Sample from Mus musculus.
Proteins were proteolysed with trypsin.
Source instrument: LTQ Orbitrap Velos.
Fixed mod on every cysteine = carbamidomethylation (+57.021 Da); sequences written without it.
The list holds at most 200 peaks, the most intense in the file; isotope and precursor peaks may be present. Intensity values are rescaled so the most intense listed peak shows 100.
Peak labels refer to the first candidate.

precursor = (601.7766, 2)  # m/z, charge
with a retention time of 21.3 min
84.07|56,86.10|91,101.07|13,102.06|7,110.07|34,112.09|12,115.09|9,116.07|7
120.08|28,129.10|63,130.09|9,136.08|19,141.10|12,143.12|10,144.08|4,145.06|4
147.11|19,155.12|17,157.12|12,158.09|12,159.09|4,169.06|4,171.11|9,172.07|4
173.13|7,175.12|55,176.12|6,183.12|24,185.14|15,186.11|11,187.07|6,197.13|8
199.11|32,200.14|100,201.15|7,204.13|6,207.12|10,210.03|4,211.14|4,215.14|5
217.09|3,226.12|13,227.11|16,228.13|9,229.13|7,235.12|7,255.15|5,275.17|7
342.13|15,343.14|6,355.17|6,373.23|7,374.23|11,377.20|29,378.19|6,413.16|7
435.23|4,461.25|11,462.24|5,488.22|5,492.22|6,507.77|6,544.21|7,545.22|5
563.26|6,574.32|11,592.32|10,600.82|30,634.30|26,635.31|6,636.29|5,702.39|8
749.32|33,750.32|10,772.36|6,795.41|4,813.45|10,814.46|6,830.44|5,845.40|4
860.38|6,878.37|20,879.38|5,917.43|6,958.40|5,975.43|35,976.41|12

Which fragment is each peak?
y1 at 175.12, y3 at 377.20, y4 at 492.22, y5 at 563.26, y6 at 634.30, y7 at 749.32, y8 at 878.37, y9 at 975.43, y9(2+) at 488.22, b2 at 228.13, y1-NH3 at 158.09, y2-NH3 at 229.13, y9-NH3 at 958.40, a2 at 200.14, int(PED) at 342.13, Imm-L/I at 86.10, Imm-E at 102.06, Imm-R-NH3 at 112.09, y1 M+1 at 176.12, y7 M+1 at 750.32

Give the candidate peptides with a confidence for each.
NIPEDAADMAR 99%